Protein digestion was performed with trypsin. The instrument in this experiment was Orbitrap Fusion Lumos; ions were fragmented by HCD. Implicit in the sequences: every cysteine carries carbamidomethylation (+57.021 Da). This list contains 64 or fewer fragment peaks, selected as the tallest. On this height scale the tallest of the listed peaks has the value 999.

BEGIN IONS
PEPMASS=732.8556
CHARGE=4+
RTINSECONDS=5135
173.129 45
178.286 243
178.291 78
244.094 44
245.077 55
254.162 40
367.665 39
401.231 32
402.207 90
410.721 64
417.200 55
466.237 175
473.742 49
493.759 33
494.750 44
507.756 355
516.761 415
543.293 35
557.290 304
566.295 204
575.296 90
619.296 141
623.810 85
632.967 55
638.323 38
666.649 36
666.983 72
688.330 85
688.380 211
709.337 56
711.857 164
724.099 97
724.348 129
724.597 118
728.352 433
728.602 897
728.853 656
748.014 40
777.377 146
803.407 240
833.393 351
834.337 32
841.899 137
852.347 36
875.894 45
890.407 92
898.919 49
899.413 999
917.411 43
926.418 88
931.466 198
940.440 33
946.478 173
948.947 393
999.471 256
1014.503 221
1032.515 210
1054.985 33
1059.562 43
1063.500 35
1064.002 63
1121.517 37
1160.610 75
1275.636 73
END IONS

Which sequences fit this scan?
{"RPFSSLDQTVDEMFDTLLVN(deam)GSYHR": "very strong"}

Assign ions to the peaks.
| m/z | ion |
|---|---|
| 619.296 | y5 |
| 367.665 | y6^2 |
| 833.393 | y7 |
| 417.200 | y7^2 |
| 946.478 | y8 |
| 473.742 | y8^2 |
| 1059.562 | y9 |
| 1160.610 | y10 |
| 1275.636 | y11 |
| 638.323 | y11^2 |
| 711.857 | y12^2 |
| 777.377 | y13^2 |
| 841.899 | y14^2 |
| 899.413 | y15^2 |
| 948.947 | y16^2 |
| 632.967 | y16^3 |
| 999.471 | y17^2 |
| 666.649 | y17^3 |
| 1063.500 | y18^2 |
| 709.337 | y18^3 |
| 254.162 | b2 |
| 401.231 | b3 |
| 575.296 | b5 |
| 688.380 | b6 |
| 803.407 | b7 |
| 402.207 | b7^2 |
| 931.466 | b8 |
| 466.237 | b8^2 |
| 1032.515 | b9 |
| 516.761 | b9^2 |
| 566.295 | b10^2 |
| 623.810 | b11^2 |
| 688.330 | b12^2 |
| 890.407 | y15-H2O^2 |
| 940.440 | y16-NH3^2 |
| 1054.985 | y18-NH3^2 |
| 557.290 | b5-H2O |
| 1014.503 | b9-H2O |
| 507.756 | b9-H2O^2 |
| 875.894 | b15-H2O^2 |
| 926.418 | b16-H2O^2 |
| 728.352 | precursor-H2O^4 |
| 728.602 | precursor-NH3^4 |
| 244.094 | internal DQ |
| 245.077 | internal DE |
| 666.983 | y17^3 isotope |
| 728.853 | precursor-NH3^4 isotope |
| 1064.002 | y18^2 isotope |

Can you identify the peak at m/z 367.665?
The ion at m/z 367.665 is y6^2, corresponding to the last 6 residues (NGSYHR), charge 2+.

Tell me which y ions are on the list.
y5, y6, y7, y8, y9, y10, y11, y12, y13, y14, y15, y16, y17 and y18.

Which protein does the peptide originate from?
PEP-dependent dihydroxyacetone kinase, dihydroxyacetone-binding subunit DhaK (dhaK, P76015), residues 226 to 250.